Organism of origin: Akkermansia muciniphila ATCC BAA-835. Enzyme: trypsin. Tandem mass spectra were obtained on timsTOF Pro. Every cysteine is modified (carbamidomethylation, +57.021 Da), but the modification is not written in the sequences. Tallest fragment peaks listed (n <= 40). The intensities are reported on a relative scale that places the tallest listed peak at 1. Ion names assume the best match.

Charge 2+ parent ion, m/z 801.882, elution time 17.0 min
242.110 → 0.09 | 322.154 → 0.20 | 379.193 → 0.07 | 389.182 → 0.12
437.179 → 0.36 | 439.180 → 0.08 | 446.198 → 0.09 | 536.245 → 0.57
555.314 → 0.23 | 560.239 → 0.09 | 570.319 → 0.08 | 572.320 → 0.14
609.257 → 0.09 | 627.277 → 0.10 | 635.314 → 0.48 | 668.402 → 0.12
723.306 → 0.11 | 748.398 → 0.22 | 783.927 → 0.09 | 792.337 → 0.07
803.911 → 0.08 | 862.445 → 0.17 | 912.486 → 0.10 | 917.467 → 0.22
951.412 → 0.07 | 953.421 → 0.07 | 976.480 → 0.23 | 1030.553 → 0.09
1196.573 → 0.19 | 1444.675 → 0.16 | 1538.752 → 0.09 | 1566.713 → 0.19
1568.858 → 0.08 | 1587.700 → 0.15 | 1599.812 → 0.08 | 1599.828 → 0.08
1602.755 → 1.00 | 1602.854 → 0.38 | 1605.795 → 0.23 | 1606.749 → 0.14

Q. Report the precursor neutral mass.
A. Multiplying (m/z − 1.00728) by 2 gives a neutral mass of 1601.749 Da.

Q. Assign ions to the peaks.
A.
- b3-H2O, 242.110
- y2, 322.154
- b4-H2O, 389.182
- y3, 437.179
- b5-H2O, 446.198
- y4, 536.245
- b6-H2O, 609.257
- b6, 627.277
- y5, 635.314
- b7-H2O, 723.306
- y6, 748.398
- y7, 862.445
- y8-CH4SO, 912.486
- b9-NH3, 951.412
- y8, 976.480
- y10, 1196.573
- y12, 1444.675
- precursor, 1602.755

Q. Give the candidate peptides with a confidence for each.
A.
* GTTFGYNNLVVDM(ox)R (confidence 99%)

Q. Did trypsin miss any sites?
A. None were missed.

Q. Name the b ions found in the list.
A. b6.

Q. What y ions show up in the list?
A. y2, y3, y4, y5, y6, y7, y8, y10 and y12.